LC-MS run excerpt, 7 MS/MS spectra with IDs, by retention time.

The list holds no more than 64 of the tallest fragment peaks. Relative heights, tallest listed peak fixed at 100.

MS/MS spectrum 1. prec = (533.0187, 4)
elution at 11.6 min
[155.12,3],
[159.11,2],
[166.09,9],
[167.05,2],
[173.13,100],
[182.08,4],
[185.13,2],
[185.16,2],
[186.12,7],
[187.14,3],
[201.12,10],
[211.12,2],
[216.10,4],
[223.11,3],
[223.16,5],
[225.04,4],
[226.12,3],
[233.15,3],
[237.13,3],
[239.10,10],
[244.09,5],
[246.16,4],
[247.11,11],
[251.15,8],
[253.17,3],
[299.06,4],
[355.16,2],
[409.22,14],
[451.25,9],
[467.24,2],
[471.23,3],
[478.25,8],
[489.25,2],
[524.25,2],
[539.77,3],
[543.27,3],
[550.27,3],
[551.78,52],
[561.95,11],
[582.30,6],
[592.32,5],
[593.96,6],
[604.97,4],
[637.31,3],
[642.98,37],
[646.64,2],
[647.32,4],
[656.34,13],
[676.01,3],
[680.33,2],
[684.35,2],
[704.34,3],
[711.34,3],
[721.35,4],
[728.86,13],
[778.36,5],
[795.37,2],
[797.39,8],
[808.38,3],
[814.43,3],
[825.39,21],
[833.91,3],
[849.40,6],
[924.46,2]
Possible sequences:
* TVNEARPQEPRAGGGGGGRGGF as its M+2 isotope [almost certain]
Monoisotopic mass: 2126.0366 Da
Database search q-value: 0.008
Protein match: Putative RNA-binding protein RbpF (rbpF, A0A0K2GHG7)
Observed mass: 2128.046 Da (M+2 peak)
Explained peaks: a2 at 173.13, y13^2+ at 551.78, y20^3+ at 642.98, y16^2+ at 728.86, y18^3+ at 561.95, b2 at 201.12, y1 at 166.09, y11 at 849.40, int. NE at 244.09, y10 at 778.36, y19^3+ at 604.97, int. NE-28 at 216.10, int. PQ at 226.12, y21^3+ at 676.01, int. NEAR at 471.23, y13-17^2+ at 543.27, y6 at 550.27, y18-17^2+ at 833.91, y2 at 223.11, y15^2+ at 680.33, int. PQE at 355.16

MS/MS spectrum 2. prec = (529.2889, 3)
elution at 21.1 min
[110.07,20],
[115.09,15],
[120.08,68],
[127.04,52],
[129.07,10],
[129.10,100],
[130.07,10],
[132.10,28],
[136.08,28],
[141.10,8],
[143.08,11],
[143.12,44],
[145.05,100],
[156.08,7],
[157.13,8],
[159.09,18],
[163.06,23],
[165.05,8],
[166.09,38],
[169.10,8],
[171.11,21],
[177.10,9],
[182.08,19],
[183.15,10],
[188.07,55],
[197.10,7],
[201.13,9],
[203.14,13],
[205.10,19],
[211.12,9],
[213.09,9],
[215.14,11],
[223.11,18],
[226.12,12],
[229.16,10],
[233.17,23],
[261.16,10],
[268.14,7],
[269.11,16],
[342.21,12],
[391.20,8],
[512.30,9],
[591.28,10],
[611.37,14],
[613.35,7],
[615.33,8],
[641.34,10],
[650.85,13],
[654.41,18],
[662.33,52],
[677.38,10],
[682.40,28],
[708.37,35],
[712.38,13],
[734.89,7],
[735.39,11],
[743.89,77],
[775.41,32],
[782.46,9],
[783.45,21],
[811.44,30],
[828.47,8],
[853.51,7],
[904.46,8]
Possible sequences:
* VAGRLGGAEIARTEW [almost certain]
Monoisotopic mass: 1584.8372 Da
Precursor error: +4.8 ppm
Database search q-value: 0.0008
Protein match: Small ribosomal subunit protein uS3 (rpsC, A0A0K2G9M2)
Observed mass: 1584.845 Da
Explained peaks: y14^2+ at 743.89, y5 at 662.33, a2 at 143.12, y13^2+ at 708.37, y6 at 775.41, b9 at 811.44, b8 at 682.40, b2 at 171.11, a9 at 783.45, y1 at 205.10, immonium W at 159.09, b7 at 611.37, y14-18^2+ 13C at 735.39, y4 at 591.28, y7 at 904.46, y14-18^2+ at 734.89

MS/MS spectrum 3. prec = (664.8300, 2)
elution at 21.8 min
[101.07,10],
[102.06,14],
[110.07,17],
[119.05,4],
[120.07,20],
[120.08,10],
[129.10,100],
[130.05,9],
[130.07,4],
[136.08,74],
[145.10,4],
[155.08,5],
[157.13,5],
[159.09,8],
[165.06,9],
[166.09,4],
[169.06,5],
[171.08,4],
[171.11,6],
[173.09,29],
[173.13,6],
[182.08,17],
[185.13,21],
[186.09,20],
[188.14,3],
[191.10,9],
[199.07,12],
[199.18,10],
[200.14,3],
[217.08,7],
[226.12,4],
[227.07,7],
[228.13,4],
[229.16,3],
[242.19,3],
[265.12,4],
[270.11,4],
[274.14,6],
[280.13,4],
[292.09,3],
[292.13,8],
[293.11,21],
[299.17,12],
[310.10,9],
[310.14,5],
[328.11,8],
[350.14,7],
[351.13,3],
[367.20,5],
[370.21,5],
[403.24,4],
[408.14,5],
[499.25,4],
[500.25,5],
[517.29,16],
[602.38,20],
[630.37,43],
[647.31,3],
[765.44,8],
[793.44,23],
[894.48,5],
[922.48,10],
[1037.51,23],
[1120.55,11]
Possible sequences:
* RFVNIYEDTAT [almost certain]
Monoisotopic mass: 1327.6408 Da
Precursor error: +3.5 ppm
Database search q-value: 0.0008
Observed mass: 1327.645 Da
Explained peaks: immonium Y at 136.08, b5 at 630.37, y2-18 at 173.09, b8 at 1037.51, b6 at 793.44, y1 at 120.07, a5 at 602.38, b4 at 517.29, y1-18 at 102.06, b9-18 at 1120.55, b7 at 922.48, immonium F at 120.08, y2 at 191.10, a6 at 765.44, y3-18 at 274.14, int. YED at 408.14, a7 at 894.48, b3 at 403.24

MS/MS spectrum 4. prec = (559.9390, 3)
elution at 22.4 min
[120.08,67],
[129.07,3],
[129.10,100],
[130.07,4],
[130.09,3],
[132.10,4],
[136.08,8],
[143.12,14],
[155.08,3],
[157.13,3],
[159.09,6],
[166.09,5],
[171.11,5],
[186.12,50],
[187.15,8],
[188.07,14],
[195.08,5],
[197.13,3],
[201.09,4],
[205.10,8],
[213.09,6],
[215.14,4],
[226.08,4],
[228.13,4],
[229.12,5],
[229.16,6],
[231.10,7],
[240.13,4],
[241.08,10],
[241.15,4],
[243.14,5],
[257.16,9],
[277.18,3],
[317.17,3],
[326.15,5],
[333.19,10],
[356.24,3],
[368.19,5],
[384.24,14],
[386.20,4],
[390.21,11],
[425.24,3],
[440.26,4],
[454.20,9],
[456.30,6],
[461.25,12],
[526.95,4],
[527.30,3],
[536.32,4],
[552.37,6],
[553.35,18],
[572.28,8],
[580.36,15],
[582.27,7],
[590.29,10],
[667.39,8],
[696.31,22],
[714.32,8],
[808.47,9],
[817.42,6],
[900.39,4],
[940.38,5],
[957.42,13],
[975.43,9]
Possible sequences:
* EEGRQNFGGIEAGKW [almost certain]
Monoisotopic mass: 1676.7907 Da
Precursor error: +2.7 ppm
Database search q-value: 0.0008
Protein match: Outer membrane protein beta-barrel domain-containing protein (NITMOv2_0306, A0A0K2G798)
Observed mass: 1676.795 Da
Explained peaks: immonium F at 120.08, b6-18 at 696.31, b9-18 at 957.42, y4 at 461.25, y3 at 390.21, y2 at 333.19, y5 at 590.29, b2-18 at 241.08, int. AGK at 257.16, b4-18 at 454.20, b9 at 975.43, y1 at 205.10, b6 at 714.32, y5-18 at 572.28, b5-18 at 582.27, a2 at 231.10, immonium W at 159.09, y8 at 817.42, int. EAGK at 386.20, int. GGI at 228.13, b8-18 at 900.39

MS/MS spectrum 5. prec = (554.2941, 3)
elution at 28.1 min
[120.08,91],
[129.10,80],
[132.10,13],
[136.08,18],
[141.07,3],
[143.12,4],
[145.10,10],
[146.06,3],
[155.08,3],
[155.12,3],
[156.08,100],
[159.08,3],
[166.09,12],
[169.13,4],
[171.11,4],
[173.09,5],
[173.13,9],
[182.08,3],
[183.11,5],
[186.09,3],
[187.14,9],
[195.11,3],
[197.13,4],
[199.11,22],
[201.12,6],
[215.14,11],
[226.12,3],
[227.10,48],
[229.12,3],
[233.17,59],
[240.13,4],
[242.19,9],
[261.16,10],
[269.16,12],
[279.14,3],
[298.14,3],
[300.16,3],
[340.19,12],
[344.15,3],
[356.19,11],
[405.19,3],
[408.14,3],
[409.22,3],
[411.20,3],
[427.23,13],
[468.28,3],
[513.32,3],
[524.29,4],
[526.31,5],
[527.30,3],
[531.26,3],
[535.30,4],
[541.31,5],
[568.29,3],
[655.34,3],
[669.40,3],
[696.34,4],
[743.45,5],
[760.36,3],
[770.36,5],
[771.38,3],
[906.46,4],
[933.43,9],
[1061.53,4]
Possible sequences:
* IFPEIKYDEVASIH [almost certain]
Monoisotopic mass: 1659.8508 Da
Precursor error: +5.8 ppm
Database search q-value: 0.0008
Protein match: Large ribosomal subunit protein uL5 (rplE, A0A0K2G9J7)
Observed mass: 1659.860 Da
Explained peaks: y1 at 156.08, immonium F at 120.08, a2 at 233.17, int. PE at 227.10, int. PE-28 at 199.11, immonium Y at 136.08, y4 at 427.23, y2 at 269.16, int. PEI at 340.19, y3 at 356.19, b2 at 261.16, y8 at 933.43, int. SI-28 at 173.13, int. IK at 242.19, int. SI at 201.12, y7 at 770.36, int. SI-18 at 183.11, y9 at 1061.53, int. VA at 171.11, int. VA-28 at 143.12, int. EVA at 300.16, y6 at 655.34, int. EV at 229.12, int. YDE at 408.14, int. AS at 159.08, int. PEIK at 468.28, b9^2+ at 568.29, y4-18 at 409.22, int. AS-18 at 141.07, int. DEV at 344.15

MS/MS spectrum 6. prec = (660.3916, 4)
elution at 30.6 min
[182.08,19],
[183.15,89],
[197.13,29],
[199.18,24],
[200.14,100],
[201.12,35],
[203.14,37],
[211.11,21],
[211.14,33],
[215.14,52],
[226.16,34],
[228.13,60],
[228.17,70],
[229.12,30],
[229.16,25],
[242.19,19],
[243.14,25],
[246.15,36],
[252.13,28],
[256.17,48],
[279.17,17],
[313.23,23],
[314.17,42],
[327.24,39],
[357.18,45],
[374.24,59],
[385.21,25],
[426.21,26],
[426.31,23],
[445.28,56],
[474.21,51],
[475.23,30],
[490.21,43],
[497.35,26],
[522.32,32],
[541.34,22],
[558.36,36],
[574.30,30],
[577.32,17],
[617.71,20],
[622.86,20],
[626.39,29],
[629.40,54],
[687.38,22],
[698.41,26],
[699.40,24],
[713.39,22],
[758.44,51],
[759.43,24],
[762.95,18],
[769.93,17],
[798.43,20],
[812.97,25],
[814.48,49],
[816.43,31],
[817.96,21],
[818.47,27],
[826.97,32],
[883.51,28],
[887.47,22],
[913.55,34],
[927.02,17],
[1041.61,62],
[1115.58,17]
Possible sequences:
* VKVQEIKVAREDKEILEALAKLN as its M+2 isotope [almost certain]
Monoisotopic mass: 2635.5273 Da
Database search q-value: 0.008
Protein match: Peroxiredoxin (bcp2, A0A0K2GIB3)
Observed mass: 2637.537 Da (M+2 peak)
Explained peaks: b2 at 228.17, y2-18 at 228.13, y3 at 374.24, y4 at 445.28, y6 at 629.40, y7 at 758.44, int. ALA at 256.17, int. VQE at 357.18, int. LEA at 314.17, b3 at 327.24, y5 at 558.36, y2 at 246.15, b2-17 at 211.14, b14^2+ at 826.97, y2-17 at 229.12, b15^2+ at 883.51, b14-17^2+ at 818.47, b12^2+ at 698.41, int. EALA at 385.21, int. LAKL at 426.31, int. LAK at 313.23, y5-17 at 541.34, b14-18^2+ at 817.96

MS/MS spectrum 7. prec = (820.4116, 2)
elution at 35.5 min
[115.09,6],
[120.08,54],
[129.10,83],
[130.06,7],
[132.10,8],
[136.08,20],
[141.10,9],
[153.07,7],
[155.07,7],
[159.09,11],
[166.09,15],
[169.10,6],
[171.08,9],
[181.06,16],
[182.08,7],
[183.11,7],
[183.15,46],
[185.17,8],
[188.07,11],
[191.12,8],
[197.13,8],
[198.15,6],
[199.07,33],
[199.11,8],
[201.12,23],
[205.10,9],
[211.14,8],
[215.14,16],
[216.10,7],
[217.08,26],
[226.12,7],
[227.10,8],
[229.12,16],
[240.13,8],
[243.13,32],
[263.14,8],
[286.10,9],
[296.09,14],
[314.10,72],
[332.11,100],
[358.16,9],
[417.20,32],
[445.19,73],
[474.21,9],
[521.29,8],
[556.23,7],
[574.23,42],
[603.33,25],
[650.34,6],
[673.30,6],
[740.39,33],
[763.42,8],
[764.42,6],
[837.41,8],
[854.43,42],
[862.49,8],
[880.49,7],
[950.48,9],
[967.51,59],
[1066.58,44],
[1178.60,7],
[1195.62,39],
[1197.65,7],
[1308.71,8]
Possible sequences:
* [+27.9949]-STDLEVLNHRLEW [highly likely]
Monoisotopic mass: 1638.8002 Da
Precursor error: +5.2 ppm
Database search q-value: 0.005
Protein match: Putative Vitamin B12 transporter BtuB (NITMOv2_1830, A0A0K2GBC1)
Observed mass: 1638.809 Da
Explained peaks: b3 at 332.11, b4 at 445.19, b3-18 at 314.10, y7 at 967.51, y8 at 1066.58, y6 at 854.43, b5 at 574.23, y9 at 1195.62, y5 at 740.39, b2-18 at 199.07, a4 at 417.20, int. LE at 243.13, b2 at 217.08, y4 at 603.33, int. DL-28 at 201.12, int. LE-28 at 215.14, int. DL at 229.12, immonium W at 159.09, y1 at 205.10, y7-17 at 950.48, int. DLE at 358.16, y10 at 1308.71, int. LNHR at 521.29, y6-17 at 837.41, b5-18 at 556.23, y9-17 at 1178.60, b6 at 673.30

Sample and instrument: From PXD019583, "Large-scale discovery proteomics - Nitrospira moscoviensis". Sampled organism(s): Nitrospira moscoviensis. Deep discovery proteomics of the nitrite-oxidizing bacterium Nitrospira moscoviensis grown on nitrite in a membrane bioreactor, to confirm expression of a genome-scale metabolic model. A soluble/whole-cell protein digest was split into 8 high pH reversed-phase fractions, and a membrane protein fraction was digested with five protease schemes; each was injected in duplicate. Experimental condition: strain: M-1; genome: NZ_CP011801.1; material: cells; medium: NOB mineral salts medium with nitrite; setting: membrane bioreactor, steady state; extract: membrane protein fraction (DDM solubilised). Digestion enzyme: chymotrypsin. Measured on Q Exactive.